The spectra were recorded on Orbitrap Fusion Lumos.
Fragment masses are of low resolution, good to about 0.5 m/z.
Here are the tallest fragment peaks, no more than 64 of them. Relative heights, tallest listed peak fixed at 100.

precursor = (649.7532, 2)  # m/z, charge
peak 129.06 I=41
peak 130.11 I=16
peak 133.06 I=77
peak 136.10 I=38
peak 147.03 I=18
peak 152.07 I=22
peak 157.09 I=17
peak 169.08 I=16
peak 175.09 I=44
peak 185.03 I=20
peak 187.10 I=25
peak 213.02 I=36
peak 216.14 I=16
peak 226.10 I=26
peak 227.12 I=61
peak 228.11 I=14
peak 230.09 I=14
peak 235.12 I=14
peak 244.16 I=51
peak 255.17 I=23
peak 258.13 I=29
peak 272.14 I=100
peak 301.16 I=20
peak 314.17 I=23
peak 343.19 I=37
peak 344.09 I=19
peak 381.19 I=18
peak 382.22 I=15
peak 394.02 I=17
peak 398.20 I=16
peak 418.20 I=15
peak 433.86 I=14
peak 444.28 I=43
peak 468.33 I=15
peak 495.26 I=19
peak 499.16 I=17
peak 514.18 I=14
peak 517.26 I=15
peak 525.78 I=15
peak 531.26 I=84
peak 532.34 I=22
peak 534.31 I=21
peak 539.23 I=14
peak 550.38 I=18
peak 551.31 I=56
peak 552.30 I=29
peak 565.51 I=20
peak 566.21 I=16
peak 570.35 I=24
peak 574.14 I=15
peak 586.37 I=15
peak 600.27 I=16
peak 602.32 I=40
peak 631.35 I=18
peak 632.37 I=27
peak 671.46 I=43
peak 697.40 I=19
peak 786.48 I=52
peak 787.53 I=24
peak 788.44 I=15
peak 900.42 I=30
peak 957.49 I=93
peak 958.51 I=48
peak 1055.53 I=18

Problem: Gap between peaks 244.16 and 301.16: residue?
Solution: Gap 57.00: glycine (G), residue mass 57.02.

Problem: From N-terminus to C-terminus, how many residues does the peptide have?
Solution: It has 12 residues.

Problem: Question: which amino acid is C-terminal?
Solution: The residue is arginine (R).

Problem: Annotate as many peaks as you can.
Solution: y1 +R at 175.09, y2 +P at 272.14, y3 +A at 343.19, y4 +T at 444.28, y5 +S at 531.26, y6 +A at 602.32, y10 at 1055.53, b2 +DQ at 244.16, b3 +G at 301.16, y1-H2O at 157.09, y2-NH3 at 255.17, y7-H3PO4 at 671.46, y8-H3PO4 at 786.48, y9-H3PO4 at 900.42, y10-H3PO4 at 957.49, b2-H2O at 226.10, b2-NH3 at 227.12, b4-NH3 at 398.20, a2 at 216.14, y5 iso1 at 532.34, y8-H3PO4 iso1 at 787.53, y10-H3PO4 iso1 at 958.51

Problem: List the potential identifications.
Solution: DQGNDS[Phospho]ASTAPR
Reliability: almost certain, 99%